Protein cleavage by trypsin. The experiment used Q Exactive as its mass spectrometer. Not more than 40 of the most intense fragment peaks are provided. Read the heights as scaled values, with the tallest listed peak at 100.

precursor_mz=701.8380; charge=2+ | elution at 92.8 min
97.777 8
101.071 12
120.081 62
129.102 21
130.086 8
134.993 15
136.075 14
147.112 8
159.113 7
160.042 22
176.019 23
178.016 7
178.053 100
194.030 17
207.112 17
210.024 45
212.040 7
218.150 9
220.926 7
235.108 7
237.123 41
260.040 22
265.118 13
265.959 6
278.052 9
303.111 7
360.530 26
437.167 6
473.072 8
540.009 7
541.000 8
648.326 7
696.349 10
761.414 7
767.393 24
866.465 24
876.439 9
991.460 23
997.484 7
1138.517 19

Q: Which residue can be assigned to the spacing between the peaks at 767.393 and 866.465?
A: The gap comes to 99.072. The residue that fits is valine (V), residue mass 99.068.

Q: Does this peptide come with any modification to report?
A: No, none.

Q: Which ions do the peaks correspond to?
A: 120.081 [imm F], 129.102 [y1-H2O], 130.086 [y1-NH3], 136.075 [imm Y], 147.112 [y1], 207.112 [a2], 218.150 [y2], 235.108 [b2], 303.111 [internal-NGM], 437.167 [internal-ASDY], 696.349 [y6], 767.393 [y7], 866.465 [y8], 997.484 [y9]

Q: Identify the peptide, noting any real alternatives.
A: FSNGMVASDYLAK
Probability: 99%

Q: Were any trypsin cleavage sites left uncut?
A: No.

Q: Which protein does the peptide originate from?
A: Anther-specific proline-rich protein APG (APG, P40602), residues 245 to 257; number of other genes with the same peptide: 3.

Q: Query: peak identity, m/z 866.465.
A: What appears at m/z 866.465 is y8, namely the last 8 residues (VASDYLAK), charge 1+.